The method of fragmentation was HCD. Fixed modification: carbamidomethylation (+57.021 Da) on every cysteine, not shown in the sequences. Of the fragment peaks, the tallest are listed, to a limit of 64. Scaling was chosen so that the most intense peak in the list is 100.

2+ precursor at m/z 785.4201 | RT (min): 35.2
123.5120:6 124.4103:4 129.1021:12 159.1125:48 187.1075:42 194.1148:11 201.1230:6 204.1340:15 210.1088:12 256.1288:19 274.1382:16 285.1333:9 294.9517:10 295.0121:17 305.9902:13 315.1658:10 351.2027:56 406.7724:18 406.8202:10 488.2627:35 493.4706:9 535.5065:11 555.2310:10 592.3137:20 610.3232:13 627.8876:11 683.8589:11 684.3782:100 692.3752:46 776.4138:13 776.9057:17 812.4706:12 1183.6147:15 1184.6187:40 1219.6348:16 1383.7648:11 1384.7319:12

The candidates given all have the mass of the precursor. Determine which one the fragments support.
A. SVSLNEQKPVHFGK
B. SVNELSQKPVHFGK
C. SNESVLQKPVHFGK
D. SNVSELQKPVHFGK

Option: A; peptide: SVSLNEQKPVHFGK.

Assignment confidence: very strong
Explained peaks: 684.3782 = y6 | 351.2027 = y3 | 159.1125 = a2 | 692.3752 = y12²⁺ | 187.1075 = b2 | 488.2627 = y4 | 592.3137 = y10²⁺ | 256.1288 = b3-H2O | 776.9057 = parent-NH3²⁺ | 1219.6348 = b11 | 274.1382 = b3 | 204.1340 = y2 | 1183.6147 = y10 | 776.4138 = parent-H2O²⁺ | 610.3232 = b11²⁺ | 812.4706 = y7 | 129.1021 = y1-H2O | 1383.7648 = y12 | 683.8589 = b12²⁺ | 315.1658 = int(SLN) | 285.1333 = int(HF) | 201.1230 = int(SL)